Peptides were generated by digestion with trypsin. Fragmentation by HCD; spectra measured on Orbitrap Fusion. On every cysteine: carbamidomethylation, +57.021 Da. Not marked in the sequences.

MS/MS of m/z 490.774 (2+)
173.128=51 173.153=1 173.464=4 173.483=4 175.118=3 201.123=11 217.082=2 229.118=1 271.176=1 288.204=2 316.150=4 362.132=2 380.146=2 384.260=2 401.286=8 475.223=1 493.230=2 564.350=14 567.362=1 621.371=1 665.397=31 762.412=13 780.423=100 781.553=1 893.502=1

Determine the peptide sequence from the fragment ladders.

Precursor m/z = 490.774, charge = 2+, neutral mass = 979.533 Da.

y ladder from the C-terminus, baseline water + proton = 19.018:
y1 175.118: +156.100 = R
y2 288.204: +113.086 = L/I
y3 401.286: +113.082 = L/I
y4 564.350: +163.064 = Y
y5 665.397: +101.047 = T
y6 780.423: +115.026 = D
y7 893.502: +113.079 = L/I
Gap from the last y ion to MH+: 87.04 = S

The b ladder begins at 1.007 (a proton) and is read from the N-terminus:
b2 201.123: +200.116 = a mass that would fit L/I + S, or T + V
b3 316.150: +115.027 = D

Match = SLDTYLIR, mass (calc.) = 979.534 Da. The ladders do not distinguish L from I.

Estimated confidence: 99%
What each peak is: {"780.423": "y6", "173.128": "a2", "665.397": "y5", "564.350": "y4", "762.412": "y6-18", "201.123": "b2", "401.286": "y3", "316.150": "b3", "175.118": "y1", "493.230": "int. LDTY", "288.204": "y2", "380.146": "int. DTY", "217.082": "int. DT", "384.260": "y3-17", "362.132": "int. DTY-18", "893.502": "y7", "229.118": "int. LD", "271.176": "y2-17"}